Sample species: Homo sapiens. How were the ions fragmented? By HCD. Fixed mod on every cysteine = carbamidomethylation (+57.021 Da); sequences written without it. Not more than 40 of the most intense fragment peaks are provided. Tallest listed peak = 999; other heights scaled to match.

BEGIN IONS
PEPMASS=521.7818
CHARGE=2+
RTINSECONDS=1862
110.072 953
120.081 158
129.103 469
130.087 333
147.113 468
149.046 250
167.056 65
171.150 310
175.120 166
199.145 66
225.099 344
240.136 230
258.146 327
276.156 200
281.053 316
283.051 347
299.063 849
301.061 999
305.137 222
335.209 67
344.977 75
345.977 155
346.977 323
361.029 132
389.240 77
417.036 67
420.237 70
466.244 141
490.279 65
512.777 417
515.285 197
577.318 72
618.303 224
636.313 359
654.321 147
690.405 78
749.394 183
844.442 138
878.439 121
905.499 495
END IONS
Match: HSQISTIEK (99%)
Modified residues: none; Error: +3.4 ppm; Protein: Phosphatidylinositol-3-phosphate phosphatase MTMR7 (MTMR7, Q9Y216); Location: 52-60; Residues the ladder does not order: S5-T6
Matched peaks:
147.113  y1
276.156  y2
389.240  y3
577.318  y5
690.405  y6
905.499  y8
225.099  b2
466.244  b4
654.321  b6
129.103  y1-H2O
130.087  y1-NH3
258.146  y2-H2O
636.313  b6-H2O
749.394  b7-H2O
878.439  b8-H2O
512.777  parent-H2O++
110.072  H immonium